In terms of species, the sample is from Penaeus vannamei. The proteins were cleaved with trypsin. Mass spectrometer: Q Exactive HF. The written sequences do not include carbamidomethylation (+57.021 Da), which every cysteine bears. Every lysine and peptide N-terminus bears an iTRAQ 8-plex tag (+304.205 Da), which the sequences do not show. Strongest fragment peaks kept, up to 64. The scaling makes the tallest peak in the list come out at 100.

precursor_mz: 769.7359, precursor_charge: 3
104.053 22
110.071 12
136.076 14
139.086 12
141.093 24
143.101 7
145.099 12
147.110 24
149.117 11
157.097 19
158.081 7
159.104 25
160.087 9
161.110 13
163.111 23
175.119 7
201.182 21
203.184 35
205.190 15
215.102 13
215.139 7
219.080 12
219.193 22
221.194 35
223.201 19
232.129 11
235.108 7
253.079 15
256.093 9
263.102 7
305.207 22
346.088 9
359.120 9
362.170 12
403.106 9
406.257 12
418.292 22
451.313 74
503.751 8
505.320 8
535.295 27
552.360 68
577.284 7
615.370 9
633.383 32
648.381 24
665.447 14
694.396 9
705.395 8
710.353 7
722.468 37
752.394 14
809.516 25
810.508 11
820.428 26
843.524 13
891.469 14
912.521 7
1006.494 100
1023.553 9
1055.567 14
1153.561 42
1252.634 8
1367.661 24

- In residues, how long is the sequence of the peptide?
  16 residues.

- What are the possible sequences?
    TELGDADFVDMSGLTK (prob. 99%)

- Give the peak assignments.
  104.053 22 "M immonium"
110.071 12 "unassigned"
136.076 14 "unassigned"
139.086 12 "unassigned"
141.093 24 "unassigned"
143.101 7 "unassigned"
145.099 12 "unassigned"
147.110 24 "unassigned"
149.117 11 "unassigned"
157.097 19 "unassigned"
158.081 7 "unassigned"
159.104 25 "unassigned"
160.087 9 "unassigned"
161.110 13 "unassigned"
163.111 23 "unassigned"
175.119 7 "unassigned"
201.182 21 "unassigned"
203.184 35 "unassigned"
205.190 15 "unassigned"
215.102 13 "internal-VD"
215.139 7 "internal-LT"
219.080 12 "internal-MS"
219.193 22 "unassigned"
221.194 35 "unassigned"
223.201 19 "unassigned"
232.129 11 "unassigned"
235.108 7 "internal-DF-CO"
253.079 15 "unassigned"
256.093 9 "unassigned"
263.102 7 "internal-DF"
305.207 22 "unassigned"
346.088 9 "unassigned"
359.120 9 "internal-GDAD"
362.170 12 "internal-DFV"
403.106 9 "unassigned"
406.257 12 "b1"
418.292 22 "unassigned"
451.313 74 "y1"
503.751 8 "unassigned"
505.320 8 "unassigned"
535.295 27 "b2"
552.360 68 "y2"
577.284 7 "unassigned"
615.370 9 "unassigned"
633.383 32 "unassigned"
648.381 24 "b3"
665.447 14 "y3"
694.396 9 "unassigned"
705.395 8 "b4"
710.353 7 "unassigned"
722.468 37 "y4"
752.394 14 "unassigned"
809.516 25 "y5"
810.508 11 "unassigned"
820.428 26 "b5"
843.524 13 "unassigned"
891.469 14 "b6"
912.521 7 "unassigned"
1006.494 100 "b7"
1023.553 9 "unassigned"
1055.567 14 "y7"
1153.561 42 "b8"
1252.634 8 "b9"
1367.661 24 "b10"

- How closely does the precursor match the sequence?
  The calculated m/z comes out at 769.7381, for an error of -2.9 ppm.